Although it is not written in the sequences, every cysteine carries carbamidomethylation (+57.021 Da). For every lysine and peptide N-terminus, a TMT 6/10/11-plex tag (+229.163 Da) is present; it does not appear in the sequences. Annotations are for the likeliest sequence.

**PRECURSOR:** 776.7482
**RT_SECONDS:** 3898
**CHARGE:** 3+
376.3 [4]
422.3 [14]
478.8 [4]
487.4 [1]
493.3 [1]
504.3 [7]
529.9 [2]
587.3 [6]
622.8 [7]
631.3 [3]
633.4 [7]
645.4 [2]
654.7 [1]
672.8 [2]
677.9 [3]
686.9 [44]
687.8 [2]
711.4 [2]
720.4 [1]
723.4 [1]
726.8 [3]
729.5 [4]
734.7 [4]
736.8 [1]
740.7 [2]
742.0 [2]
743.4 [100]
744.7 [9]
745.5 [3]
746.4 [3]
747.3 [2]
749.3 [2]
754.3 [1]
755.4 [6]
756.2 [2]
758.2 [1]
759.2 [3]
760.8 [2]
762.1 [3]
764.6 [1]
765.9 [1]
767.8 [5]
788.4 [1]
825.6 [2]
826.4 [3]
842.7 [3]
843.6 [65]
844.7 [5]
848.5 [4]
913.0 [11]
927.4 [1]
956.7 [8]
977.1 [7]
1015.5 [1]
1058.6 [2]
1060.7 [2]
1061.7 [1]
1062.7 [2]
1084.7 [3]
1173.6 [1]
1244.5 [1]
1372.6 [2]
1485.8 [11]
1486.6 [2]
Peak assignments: y1 at 376.3, y2 at 504.3, y3 at 633.4, y4 at 746.4, y5 at 843.6, y5 2+ at 422.3, y6 at 956.7, y6 2+ at 478.8, y7 at 1084.7, b8 at 1173.6, b8 2+ at 587.3, b9 2+ at 622.8, b10 at 1372.6, b10 2+ at 686.9, b11 at 1485.8, b11 2+ at 743.4, b13 2+ at 848.5, b14 2+ at 913.0, b15 2+ at 977.1, y4-NH3 at 729.5, b10-H2O 2+ at 677.9, y5 M+1 at 844.7, b11 M+1 at 1486.6
Best hit: HSQSM(+15.99)IEDAQLPLEQK
Match confidence: 0.99
Other contenders: none
Mods: oxidation on M5
Chemical formula: C94[13C]8H168N24[15N]2O33S
Precursor error: +1.3 ppm
Intensity explained: 78%
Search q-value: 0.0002
Residues the ladder does not order: H1-D8

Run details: Organism(s): Homo sapiens. Conditions of this sample: run type: fraction series; strain: Jurkat; material: cells; health: T-cell acute lymphoblastic leukemia cell line; time: 4 hours; tmt channels: vehicle (DMSO) x3, ALV1 1 µM, ALV2 1 µM; fraction: 9. Proteolytic enzyme: trypsin. Instrument = Orbitrap Fusion Lumos; fragmentation = CID. Fragment m/z values are accurate only to about 0.5.